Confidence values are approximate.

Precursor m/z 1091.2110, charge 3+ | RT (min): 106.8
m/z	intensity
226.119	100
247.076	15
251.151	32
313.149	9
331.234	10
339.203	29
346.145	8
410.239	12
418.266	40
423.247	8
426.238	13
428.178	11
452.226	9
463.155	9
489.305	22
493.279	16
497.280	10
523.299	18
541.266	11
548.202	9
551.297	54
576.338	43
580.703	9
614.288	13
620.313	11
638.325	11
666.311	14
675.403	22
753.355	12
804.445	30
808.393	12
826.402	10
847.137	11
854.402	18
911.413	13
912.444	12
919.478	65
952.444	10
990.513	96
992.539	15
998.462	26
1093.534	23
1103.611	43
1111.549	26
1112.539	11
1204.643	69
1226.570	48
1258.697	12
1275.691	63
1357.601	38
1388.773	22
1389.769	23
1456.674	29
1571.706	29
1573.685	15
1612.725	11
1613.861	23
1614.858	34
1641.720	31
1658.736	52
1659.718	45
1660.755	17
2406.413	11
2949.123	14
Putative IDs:
  HLSNVSS[Formyl]TGSIDMVDSPQLATLADEVSASLAK: 0.70
  HLSNVSST[Formyl]GSIDMVDSPQLATLADEVSASLAK: 0.10
  HLSNVS[Formyl]STGSIDMVDSPQLATLADEVSASLAK: 0.05
The site of the modification is ambiguous.
Organism: Homo sapiens
Precursor neutral mass: 3270.611 Da
Identified fragments (first sequence): 226.12 internal-PQ, 247.08 internal-DM, 251.15 b2, 313.15 internal-SPQ, 331.23 y3, 339.20 internal-PQL, 346.15 internal-DMV, 410.24 internal-PQLA, 418.27 y4, 426.24 internal-SPQL, 428.18 internal-DSPQ, 452.23 b4, 489.31 y5, 523.30 a5, 551.30 b5, 576.34 y6, 620.31 b6-H2O, 638.33 b6, 675.40 y7, 753.36 b7, 804.45 y8, 826.40 a8, 854.40 b8, 911.41 b9, 919.48 y9, 990.51 y10, 998.46 b10, 1093.53 b11-H2O, 1103.61 y11, 1111.55 b11, 1204.64 y12, 1226.57 b12, 1275.69 y13, 1357.60 b13, 1388.77 y14, 1389.77 y14 M+1, 1456.67 b14, 1571.71 b15, 1613.86 y16, 1614.86 y16 M+1, 1641.72 b16-NH3, 1658.74 b16

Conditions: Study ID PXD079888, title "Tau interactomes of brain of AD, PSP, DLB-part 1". Organism of origin: Homo sapiens. Experimental condition: material: postmortem brain; clinical group: dementia with Lewy bodies; treatment: pull-down with T18 anti-misfolded tau antibody. Proteins were proteolysed with trypsin. Instrument = Q Exactive; fragmentation = HCD.